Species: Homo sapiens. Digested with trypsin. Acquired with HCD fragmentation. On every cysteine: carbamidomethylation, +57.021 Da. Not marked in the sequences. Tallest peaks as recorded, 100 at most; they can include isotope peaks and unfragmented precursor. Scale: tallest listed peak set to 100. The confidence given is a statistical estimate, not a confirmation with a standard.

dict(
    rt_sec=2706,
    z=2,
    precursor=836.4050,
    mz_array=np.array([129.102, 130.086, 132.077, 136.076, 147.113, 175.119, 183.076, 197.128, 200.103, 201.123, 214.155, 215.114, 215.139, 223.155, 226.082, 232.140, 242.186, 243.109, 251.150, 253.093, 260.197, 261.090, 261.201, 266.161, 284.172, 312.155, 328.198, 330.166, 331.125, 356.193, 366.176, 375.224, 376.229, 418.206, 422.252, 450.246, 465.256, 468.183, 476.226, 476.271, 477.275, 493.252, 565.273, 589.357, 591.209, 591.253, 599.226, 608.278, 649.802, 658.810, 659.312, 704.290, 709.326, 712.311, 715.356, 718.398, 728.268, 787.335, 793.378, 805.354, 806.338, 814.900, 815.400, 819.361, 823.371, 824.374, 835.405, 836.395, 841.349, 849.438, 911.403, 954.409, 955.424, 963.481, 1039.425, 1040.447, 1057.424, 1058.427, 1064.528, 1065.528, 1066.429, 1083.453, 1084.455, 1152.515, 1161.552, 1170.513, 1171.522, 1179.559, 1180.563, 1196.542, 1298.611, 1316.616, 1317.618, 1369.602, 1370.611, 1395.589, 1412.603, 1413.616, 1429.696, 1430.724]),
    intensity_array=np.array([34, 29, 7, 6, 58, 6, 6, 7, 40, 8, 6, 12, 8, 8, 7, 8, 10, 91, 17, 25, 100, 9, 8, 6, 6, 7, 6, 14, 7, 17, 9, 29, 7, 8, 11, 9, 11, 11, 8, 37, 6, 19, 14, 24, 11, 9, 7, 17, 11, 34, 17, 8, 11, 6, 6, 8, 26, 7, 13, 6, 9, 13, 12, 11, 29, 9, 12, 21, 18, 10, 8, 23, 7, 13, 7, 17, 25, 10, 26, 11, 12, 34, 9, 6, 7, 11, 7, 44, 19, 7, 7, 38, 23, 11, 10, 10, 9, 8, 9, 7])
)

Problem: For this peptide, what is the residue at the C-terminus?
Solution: Lysine, i.e. K.

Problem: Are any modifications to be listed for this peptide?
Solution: Yep: carbamylation on the N-terminus.

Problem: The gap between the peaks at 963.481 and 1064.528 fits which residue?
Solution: The difference is 101.047, which corresponds to threonine (T), residue mass 101.048.

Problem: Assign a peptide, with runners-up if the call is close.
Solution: (carb)-AQLHDTNMELTDLK 99%

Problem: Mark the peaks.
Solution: 129.10 (y1-H2O+), 130.09 (y1-NH3+), 147.11 (y1+), 197.13 (int. LT-H2O), 215.11 (a2+), 215.14 (int. LT), 223.16 (int. LH-CO), 226.08 (b2-NH3+), 242.19 (y2-H2O+), 243.11 (b2+), 251.15 (int. LH), 253.09 (int. HD), 260.20 (y2+), 261.09 (int. ME), 261.20 (y2+ isotope), 312.16 (int. LTD-H2O), 328.20 (a3+), 330.17 (int. LTD), 331.13 (int. DTN), 356.19 (b3+), 366.18 (int. LHD), 375.22 (y3+), 376.23 (y3+ isotope), 465.26 (a4+), 468.18 (int. HDTN), 476.23 (b4-NH3+), 476.27 (y4+), 477.28 (y4+ isotope), 493.25 (b4+), 589.36 (y5+), 591.25 (b5-NH3+), 608.28 (b5+), 649.80 (y11-H2O++), 658.81 (y11++), 659.31 (y11++ isotope), 709.33 (b6+), 715.36 (y12++), 718.40 (y6+), 805.35 (b7-H2O+), 806.34 (b7-NH3+), 823.37 (b7+), 824.37 (b7+ isotope), 849.44 (y7+), 954.41 (b8+), 963.48 (y8+), 1064.53 (y9+), 1065.53 (y9+ isotope), 1066.43 (b9-NH3+), 1083.45 (b9+), 1084.46 (b9+ isotope), 1161.55 (y10-H2O+), 1179.56 (y10+), 1180.56 (y10+ isotope), 1196.54 (b10+), 1298.61 (y11-H2O+), 1316.62 (y11+), 1317.62 (y11+ isotope), 1395.59 (b12-NH3+), 1412.60 (b12+), 1413.62 (b12+ isotope), 1429.70 (y12+)